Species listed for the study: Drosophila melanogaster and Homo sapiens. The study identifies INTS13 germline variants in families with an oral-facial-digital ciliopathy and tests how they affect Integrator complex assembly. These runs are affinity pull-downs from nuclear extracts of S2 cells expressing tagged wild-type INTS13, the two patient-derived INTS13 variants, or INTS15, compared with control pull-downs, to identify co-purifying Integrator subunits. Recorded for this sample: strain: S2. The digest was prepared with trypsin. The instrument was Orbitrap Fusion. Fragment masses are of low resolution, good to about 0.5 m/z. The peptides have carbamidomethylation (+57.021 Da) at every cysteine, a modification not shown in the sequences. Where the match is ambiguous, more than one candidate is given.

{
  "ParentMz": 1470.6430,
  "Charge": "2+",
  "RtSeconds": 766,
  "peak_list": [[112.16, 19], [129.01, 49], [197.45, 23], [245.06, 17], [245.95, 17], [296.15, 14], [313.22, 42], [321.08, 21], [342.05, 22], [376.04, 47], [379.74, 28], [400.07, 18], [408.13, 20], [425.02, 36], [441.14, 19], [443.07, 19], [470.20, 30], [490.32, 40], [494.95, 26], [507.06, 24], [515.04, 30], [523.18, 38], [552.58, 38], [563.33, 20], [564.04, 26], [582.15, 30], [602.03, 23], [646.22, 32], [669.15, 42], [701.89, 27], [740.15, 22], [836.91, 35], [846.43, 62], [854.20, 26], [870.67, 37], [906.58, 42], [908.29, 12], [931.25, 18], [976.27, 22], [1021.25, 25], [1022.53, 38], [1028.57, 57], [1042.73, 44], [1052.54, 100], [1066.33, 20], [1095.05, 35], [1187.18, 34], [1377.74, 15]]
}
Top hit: SSNSSNSSSPFYRPEPSSSTNASSSSSSK, 90%
Modified residues: none
Molecular formula: C117H182N36O53
Monoisotopic mass: 2939.2653 Da
Mass error: +2.1 ppm
Backbone bonds with an ion: 9 of 28
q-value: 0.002
Protein: Integrator complex subunit 12 (IntS12, Q9VBB3)
Residues: 225-253
Species: Drosophila melanogaster
Measured neutral mass: 2939.271 Da
Assigned peaks: {"y3": 321.08, "y4": 408.13, "y5": 494.95, "y6": 582.15, "y7": 669.15, "y8": 740.15, "y9": 854.20, "b4": 376.04, "b17^2": 906.58, "y1-H2O": 129.01, "y6-H2O": 564.04, "b7-H2O": 646.22}